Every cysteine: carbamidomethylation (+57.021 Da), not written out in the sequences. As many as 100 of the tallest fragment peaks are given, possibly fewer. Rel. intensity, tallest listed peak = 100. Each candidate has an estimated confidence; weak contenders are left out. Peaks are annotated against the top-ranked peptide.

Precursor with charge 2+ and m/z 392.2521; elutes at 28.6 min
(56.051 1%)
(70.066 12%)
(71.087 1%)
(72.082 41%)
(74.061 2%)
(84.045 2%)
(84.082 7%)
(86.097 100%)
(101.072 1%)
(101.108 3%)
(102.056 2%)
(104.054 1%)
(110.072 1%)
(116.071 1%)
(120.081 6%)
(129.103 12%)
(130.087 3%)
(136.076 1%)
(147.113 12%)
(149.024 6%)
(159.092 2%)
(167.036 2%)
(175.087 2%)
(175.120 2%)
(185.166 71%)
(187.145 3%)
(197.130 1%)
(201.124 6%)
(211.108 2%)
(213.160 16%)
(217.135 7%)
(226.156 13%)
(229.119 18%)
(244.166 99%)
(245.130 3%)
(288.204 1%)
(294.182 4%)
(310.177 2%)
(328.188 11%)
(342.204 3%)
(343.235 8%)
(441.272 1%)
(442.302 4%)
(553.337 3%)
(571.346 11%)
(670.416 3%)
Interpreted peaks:
  147.113 y1
  244.166 y2
  343.235 y3
  442.302 y4
  571.346 y5
  670.416 y6
  213.160 b2
  342.204 b3
  441.272 b4
  129.103 y1-H2O
  130.087 y1-NH3
  226.156 y2-H2O
  553.337 y5-H2O
  185.166 a2
  197.130 internal VP
  201.124 internal VE-CO
  211.108 internal VE-H2O
  229.119 internal VE
  310.177 internal VEV-H2O
  328.188 internal VEV
  70.066 immonium P
  72.082 immonium V
  84.045 immonium E-H2O
  84.082 immonium K-NH3
  86.097 immonium L/I
  101.108 immonium K
  102.056 immonium E
Likeliest peptide: LVEVVPK [0.99]
Elemental formula: C37H66N8O10 | Error: -0.7 ppm | Intensity explained: 91% | Backbone bonds with an ion: 6 of 6 | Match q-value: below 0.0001 | From protein: Methylglutaconyl-CoA hydratase (FUG_LOCUS356046, A0A4E9EBS7) | Protein positions: 232-238 | Species: Gibberella zeae | Residues the ladder does not order: none

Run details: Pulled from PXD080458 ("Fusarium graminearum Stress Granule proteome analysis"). Source species: Fusarium graminearum. Protease: trypsin. Instrument used: Q Exactive.